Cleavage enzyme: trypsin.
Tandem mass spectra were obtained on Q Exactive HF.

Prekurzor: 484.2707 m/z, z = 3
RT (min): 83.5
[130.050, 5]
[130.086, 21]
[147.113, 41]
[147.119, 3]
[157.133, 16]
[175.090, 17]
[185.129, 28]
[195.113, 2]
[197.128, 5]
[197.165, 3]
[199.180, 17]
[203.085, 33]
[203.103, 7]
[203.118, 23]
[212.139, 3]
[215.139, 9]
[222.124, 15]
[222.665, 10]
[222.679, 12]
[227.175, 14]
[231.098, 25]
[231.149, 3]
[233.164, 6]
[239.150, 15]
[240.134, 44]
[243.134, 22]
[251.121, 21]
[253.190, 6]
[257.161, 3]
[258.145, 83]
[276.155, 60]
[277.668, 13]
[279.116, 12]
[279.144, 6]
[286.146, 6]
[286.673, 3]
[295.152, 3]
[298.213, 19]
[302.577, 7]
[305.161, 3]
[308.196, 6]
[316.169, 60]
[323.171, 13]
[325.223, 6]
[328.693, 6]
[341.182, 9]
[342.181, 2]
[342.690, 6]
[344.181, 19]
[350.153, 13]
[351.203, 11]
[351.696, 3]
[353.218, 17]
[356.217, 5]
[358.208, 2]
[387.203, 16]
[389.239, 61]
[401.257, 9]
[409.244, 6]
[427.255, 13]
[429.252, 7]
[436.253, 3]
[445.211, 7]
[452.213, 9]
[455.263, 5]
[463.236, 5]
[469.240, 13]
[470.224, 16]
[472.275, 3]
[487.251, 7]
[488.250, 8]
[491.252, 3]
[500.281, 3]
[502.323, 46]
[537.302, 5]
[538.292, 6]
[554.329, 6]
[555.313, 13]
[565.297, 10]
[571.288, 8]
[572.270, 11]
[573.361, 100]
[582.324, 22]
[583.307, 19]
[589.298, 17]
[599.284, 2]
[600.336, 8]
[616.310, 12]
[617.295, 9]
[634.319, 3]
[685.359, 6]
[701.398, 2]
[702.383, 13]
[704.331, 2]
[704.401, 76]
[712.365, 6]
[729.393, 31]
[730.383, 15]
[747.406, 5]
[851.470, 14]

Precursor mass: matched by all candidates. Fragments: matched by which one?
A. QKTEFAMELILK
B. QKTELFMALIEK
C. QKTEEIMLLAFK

The answer is B, QKTELFMALIEK.

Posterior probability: 99%
Assignments: y1 147.113 | y2 276.155 | y3 389.239 | y4 502.323 | y5 573.361 | y6 704.401 | y7 851.470 | b2 257.161 | b3 358.208 | b4 487.251 | b5 600.336 | b6 747.406 | y1-NH3 130.086 | y2-H2O 258.145 | y9-H2O(2+) 538.292 | b2-H2O 239.150 | b2-NH3 240.134 | b3-NH3 341.182 | b4-H2O 469.240 | b4-NH3 470.224 | b5-H2O 582.324 | b5-NH3 583.307 | b6-H2O 729.393 | b6-NH3 730.383 | AL-CO internal 157.133 | MA-CO internal 175.090 | AL internal 185.129 | LI-CO internal 199.180 | MA internal 203.085 | TE-CO internal 203.103 | EL-CO internal 215.139 | LI internal 227.175 | TE internal 231.098 | EL internal 243.134 | FM-CO internal 251.121 | FM internal 279.116 | ALI internal 298.213 | MAL internal 316.169 | TEL internal 344.181 | FMA internal 350.153 | LIE internal 356.217 | ALIE internal 427.255 | MALI internal 429.252 | LFMA internal 463.236 | KTEL internal 472.275 | TELF internal 491.252